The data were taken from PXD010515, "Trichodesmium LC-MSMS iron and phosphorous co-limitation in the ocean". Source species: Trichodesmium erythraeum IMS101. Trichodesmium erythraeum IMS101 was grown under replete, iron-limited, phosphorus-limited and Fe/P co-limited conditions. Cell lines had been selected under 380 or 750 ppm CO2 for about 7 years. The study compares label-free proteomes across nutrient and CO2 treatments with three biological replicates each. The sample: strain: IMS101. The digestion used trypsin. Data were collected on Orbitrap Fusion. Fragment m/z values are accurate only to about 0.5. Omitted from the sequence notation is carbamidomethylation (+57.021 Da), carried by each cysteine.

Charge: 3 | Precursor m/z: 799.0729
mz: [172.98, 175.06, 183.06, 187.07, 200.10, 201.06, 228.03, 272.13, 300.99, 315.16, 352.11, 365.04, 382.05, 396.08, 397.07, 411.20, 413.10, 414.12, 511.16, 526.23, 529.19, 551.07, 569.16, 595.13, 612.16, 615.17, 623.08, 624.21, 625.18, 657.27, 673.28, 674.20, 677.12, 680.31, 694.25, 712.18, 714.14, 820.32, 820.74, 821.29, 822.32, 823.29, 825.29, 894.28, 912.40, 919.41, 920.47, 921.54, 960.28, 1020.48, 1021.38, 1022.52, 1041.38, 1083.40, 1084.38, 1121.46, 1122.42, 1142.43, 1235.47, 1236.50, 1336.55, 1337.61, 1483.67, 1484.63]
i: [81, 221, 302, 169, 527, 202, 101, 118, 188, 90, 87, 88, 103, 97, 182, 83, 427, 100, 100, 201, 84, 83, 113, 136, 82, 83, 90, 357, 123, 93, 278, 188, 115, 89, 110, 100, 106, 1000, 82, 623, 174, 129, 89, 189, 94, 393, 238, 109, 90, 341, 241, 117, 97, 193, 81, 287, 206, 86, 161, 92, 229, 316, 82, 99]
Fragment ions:
m/z 175.06: y1
m/z 413.10: y3
m/z 526.23: y4
m/z 673.28: y5
m/z 820.32: y6
m/z 919.41: y7
m/z 1020.48: y8
m/z 1121.46: y9
m/z 1235.47: y10
m/z 1336.55: y11
m/z 1483.67: y12
m/z 228.03: b2
m/z 712.18: b7
m/z 912.40: b9
m/z 397.07: b4-NH3
m/z 624.21: b6-NH3
m/z 694.25: b7-H2O
m/z 894.28: b9-H2O
m/z 1041.38: b10-H2O
m/z 1142.43: b11-H2O
m/z 200.10: a2
m/z 396.08: b4-H2O or y3-NH3
m/z 511.16: b5-NH3 or y8++
m/z 625.18: b6-NH3 13C
m/z 920.47: y7 13C
m/z 1021.38: y8 13C
m/z 1122.42: y9 13C
m/z 1236.50: y10 13C
Call: QVGENLAEAFTNTTVFFITHR
ID confidence: firm, 99%
Elemental formula: C108H163N29O33; Calculated monoisotopic mass: 2394.1968 Da; Error: +0.0 ppm; Bond coverage: 13 of 20; Source protein: Cyclic nucleotide-regulated ABC bacteriocin/lantibiotic exporters (Tery_1352, Q116A9); Species: Trichodesmium erythraeum; Measured neutral mass: 2394.197 Da; Order not shown by the fragments: Q1-V2, G3-A7, E8-A9, T19-H20